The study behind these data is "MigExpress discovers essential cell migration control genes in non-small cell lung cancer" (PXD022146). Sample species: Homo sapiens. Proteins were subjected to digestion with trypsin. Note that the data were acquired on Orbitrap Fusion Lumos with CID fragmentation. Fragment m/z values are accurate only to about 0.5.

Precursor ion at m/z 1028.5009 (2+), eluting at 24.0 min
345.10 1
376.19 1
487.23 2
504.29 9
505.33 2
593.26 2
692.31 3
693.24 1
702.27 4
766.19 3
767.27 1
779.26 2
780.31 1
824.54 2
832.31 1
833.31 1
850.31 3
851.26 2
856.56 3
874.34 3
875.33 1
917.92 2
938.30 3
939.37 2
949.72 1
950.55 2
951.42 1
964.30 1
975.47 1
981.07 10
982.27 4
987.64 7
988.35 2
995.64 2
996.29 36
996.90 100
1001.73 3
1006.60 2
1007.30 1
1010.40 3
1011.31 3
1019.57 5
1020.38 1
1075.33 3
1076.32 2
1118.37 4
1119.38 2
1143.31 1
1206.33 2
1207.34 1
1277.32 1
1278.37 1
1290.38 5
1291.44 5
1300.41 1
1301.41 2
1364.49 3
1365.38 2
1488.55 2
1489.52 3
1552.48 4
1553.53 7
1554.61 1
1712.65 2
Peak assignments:
ion	m/z
y2	504.29
y2 13C	505.33
b4	692.31
b4 13C	693.24
y4	766.19
y4 13C	767.27
b5	779.26
b6	850.31
b6 13C	851.26
y6	938.30
y6 13C	939.37
precursor-H2O²⁺	1019.57
y7	1075.33
y7 13C	1076.32
b8	1118.37
b8 13C	1119.38
b10	1290.38
y10	1364.49
y10 13C	1365.38
b12	1552.48
Best candidate: (tmt)-DFTVSAMHGDM(ox)DQK(tmt)
Chance of being right: 99%
Modifications: a TMT 6/10/11-plex tag on the N-terminus, oxidation on M11 and a TMT 6/10/11-plex tag on K14
Calculated monoisotopic mass: 2054.9807 Da
Precursor error: +3.2 ppm
Share of listed intensity explained: 21%
Cleavages seen: 7 of 13
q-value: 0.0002
Precursor neutral mass: 2054.987 Da
Order not shown by the fragments: D1-V4, G9-D10, M11-D12, Q13-K14